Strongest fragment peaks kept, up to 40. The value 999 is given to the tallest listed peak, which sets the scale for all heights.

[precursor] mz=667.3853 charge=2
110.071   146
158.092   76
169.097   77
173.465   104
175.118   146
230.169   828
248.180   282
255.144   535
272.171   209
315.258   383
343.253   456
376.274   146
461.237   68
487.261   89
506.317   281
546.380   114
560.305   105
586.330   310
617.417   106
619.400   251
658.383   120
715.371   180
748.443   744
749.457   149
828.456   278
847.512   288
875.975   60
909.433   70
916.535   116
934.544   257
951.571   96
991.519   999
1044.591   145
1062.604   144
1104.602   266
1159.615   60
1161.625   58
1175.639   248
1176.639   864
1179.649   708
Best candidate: (tmt)-IYLEVSQPR (secure, 99%)
Elemental formula: C58[13C]4H101N14[15N]O17
Calculated mass: 1332.7604 Da
Error: -3.3 ppm
Share of listed intensity explained: 65%
Observed mass: 1332.756 Da
Annotated peaks: 991.519 is y(8), 230.169 is whole tag, 748.443 is b(4), 255.144 is y(2)-NH3, 343.253 is b(1), 315.258 is a(1), 586.330 is y(5), 847.512 is b(5), 506.317 is b(2), 828.456 is y(7), 934.544 is b(6), 619.400 is b(3), 272.171 is y(2), 715.371 is y(6), 175.118 is y(1), 1044.591 is b(7)-H2O, 1062.604 is b(7), 658.383 is parent-H2O++, 916.535 is b(6)-H2O, 487.261 is y(4), 158.092 is y(1)-NH3

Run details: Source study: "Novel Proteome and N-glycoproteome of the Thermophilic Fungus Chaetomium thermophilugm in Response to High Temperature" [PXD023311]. The sample material stems from Thermochaetoides thermophila. Sample conditions: strain: CGMCC 3.17990; material: mycelium; medium: CCM medium; time: 3 days growth; temperature: 30, 50 and 55 °C mixed in one TMT set; fraction: 14. Proteins were proteolysed with trypsin. The measurements used Q Exactive Plus as the mass spectrometer and HCD for fragmentation.